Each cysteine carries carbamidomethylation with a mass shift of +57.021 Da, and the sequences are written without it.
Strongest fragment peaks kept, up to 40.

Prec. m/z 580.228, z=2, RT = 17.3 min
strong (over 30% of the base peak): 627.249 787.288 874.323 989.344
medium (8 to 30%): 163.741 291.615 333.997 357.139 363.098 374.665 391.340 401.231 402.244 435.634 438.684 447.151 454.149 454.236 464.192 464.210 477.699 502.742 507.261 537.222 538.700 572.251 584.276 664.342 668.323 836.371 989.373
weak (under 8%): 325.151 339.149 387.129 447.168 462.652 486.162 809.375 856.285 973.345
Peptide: GLDSCYCER (0.99)
Mods: only the fixed ones
Chemical formula: C45H70N14O18S2
Intensity explained: 53%
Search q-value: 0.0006
Residues the ladder does not order: G1-L2, E8-R9
Ion assignments: 363.098 -> internal DSC | 447.168 -> y3-NH3+ | 464.192 -> y3+ | 486.162 -> y7-H2O++ | 627.249 -> y4+ | 787.288 -> y5+ | 856.285 -> b7+ | 874.323 -> y6+ | 989.344 -> y7+

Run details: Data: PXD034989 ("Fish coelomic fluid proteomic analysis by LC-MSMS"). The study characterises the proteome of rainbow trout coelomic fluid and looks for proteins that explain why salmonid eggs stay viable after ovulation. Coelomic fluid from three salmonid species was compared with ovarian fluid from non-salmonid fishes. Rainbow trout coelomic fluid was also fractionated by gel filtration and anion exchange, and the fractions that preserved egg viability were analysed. The proteins underwent trypsin digestion. The spectra were recorded on timsTOF Pro.